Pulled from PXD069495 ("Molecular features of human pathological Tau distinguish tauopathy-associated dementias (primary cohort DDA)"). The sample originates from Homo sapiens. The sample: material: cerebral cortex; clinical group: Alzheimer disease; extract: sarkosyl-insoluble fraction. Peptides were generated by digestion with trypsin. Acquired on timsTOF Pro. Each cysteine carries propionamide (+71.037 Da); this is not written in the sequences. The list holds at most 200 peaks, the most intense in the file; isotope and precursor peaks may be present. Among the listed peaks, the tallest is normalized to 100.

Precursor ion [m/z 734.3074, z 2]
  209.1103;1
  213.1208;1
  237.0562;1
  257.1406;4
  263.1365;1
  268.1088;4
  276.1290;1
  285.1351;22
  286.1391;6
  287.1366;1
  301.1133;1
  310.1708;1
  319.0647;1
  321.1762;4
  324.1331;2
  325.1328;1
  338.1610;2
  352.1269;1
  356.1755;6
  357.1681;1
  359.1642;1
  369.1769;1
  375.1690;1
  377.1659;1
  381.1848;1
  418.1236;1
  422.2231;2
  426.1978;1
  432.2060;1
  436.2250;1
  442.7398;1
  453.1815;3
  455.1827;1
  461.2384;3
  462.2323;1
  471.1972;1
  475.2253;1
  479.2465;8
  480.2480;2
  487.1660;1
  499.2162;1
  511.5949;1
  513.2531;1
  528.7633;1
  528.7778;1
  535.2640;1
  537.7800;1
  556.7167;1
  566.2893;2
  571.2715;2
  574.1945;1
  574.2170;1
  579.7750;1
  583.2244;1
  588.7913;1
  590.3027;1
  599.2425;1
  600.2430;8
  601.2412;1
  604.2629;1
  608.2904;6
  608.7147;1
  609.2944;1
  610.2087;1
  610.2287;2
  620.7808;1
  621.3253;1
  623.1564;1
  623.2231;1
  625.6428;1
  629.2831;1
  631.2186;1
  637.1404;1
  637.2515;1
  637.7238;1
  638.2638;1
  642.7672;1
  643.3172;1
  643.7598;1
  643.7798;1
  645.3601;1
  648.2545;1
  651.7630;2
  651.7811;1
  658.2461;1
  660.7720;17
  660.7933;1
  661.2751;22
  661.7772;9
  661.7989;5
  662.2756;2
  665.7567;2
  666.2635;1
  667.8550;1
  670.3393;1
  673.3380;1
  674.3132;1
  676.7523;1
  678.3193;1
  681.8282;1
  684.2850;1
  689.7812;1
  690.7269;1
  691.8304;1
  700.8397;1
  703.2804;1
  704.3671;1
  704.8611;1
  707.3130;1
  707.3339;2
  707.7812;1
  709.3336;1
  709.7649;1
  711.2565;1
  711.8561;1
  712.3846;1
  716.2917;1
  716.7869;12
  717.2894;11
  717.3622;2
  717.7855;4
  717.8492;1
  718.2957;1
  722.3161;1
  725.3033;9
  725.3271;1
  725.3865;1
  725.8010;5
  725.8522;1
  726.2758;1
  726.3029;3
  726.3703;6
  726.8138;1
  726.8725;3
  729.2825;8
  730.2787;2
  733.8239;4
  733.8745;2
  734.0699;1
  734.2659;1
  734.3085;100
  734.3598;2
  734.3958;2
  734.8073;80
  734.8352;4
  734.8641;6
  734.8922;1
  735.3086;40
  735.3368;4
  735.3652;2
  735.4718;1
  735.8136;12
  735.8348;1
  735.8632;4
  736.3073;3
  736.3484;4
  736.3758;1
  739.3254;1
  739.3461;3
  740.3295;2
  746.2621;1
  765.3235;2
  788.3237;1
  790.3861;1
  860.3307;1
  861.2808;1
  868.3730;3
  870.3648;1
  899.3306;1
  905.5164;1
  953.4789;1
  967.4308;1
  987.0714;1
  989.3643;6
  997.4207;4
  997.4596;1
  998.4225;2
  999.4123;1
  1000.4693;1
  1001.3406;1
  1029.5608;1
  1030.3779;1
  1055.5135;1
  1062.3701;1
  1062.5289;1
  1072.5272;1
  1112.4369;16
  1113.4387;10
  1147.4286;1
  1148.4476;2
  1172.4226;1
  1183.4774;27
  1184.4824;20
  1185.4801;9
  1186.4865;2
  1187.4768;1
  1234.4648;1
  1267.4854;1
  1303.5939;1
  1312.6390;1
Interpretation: FHADEEMEGTSSK (confident)
Modified residues: none
Elemental formula: C60H90N16O25S
Intensity explained: 61%
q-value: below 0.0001
Precursor neutral mass: 1466.600 Da
Interpreted peaks: 321.18 [y3], 422.22 [y4], 479.25 [y5], 608.29 [y6], 739.33 [y7], 868.37 [y8], 997.42 [y9], 499.22 [y9(2+)], 1112.44 [y10], 556.72 [y10(2+)], 1183.48 [y11], 660.77 [y12(2+)], 285.14 [b2], 356.18 [b3], 471.20 [b4], 600.24 [b5], 729.28 [b6], 860.33 [b7], 989.36 [b8], 1147.43 [b10], 574.22 [b10(2+)], 1234.46 [b11], 461.24 [y5-H2O], 651.76 [y12-H2O(2+)], 338.16 [b3-H2O], 453.18 [b4-H2O], 257.14 [a2], 725.30 [precursor-H2O(2+)], 734.31 [precursor(2+)], 286.14 [b2 13C], 480.25 [y5 13C], 601.24 [b5 13C], 609.29 [y6 13C], 661.28 [y12(2+) 13C], 661.78 [y12(2+) 13C2], 662.28 [y12(2+) 13C3], 725.80 [precursor-H2O(2+) 13C], 726.30 [precursor-H2O(2+) 13C2], 734.81 [precursor(2+) 13C], 998.42 [y9 13C], 1113.44 [y10 13C], 1184.48 [y11 13C], 1185.48 [y11 13C2], 1186.49 [y11 13C3]